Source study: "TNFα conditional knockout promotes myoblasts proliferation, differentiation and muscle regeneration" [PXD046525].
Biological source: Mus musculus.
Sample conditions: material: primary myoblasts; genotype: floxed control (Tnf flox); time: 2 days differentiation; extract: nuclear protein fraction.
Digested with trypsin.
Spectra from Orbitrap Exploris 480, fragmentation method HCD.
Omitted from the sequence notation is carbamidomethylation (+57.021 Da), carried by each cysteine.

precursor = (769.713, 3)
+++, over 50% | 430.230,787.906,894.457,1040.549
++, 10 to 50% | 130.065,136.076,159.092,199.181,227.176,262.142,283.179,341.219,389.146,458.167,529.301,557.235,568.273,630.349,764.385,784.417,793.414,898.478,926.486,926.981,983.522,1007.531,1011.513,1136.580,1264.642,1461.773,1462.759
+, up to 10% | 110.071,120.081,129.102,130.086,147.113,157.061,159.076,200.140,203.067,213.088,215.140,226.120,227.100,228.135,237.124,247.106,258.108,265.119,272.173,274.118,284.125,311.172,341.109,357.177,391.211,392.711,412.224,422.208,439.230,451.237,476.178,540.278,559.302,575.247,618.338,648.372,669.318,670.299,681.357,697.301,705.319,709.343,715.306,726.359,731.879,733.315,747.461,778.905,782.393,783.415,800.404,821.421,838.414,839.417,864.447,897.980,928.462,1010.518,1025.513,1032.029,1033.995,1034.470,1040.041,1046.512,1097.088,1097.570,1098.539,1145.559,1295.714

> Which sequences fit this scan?
SDWSVGTPGGVQEITYTVPADK, probability 99%

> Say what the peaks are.
y4 430.23, y15²⁺ 787.91, y8 894.46, W immonium 159.09, y7 793.41, Y immonium 136.08, y6 630.35, int PGGVQE 568.27, b4-H2O 458.17, b5-H2O 557.24, y10 1136.58, y11 1264.64, b3 389.15, y2 262.14, y5 529.30, b4 476.18, int PGGVQ 439.23, int VQ 228.14, y1 147.11, b7 733.32, y15-H2O²⁺ 778.91, int PGGV 311.17, b7-H2O 715.31, y1-H2O 129.10, b5 575.25, int PAD 284.13, int VQE 357.18, int VQ-CO 200.14, int GT 159.08, int TY-CO 237.12, int IT 215.14, b2 203.07, int QE 258.11, int TY-H2O 247.11, y1-NH3 130.09, int TY 265.12, a7 705.32, y4-H2O 412.22, int WS 274.12

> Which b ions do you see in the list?
b2, b3, b4, b5 and b7.

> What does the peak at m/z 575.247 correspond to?
You are looking at b5 at m/z 575.247, which corresponds to the first 5 residues (SDWSV), charge 1+.

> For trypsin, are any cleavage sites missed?
None.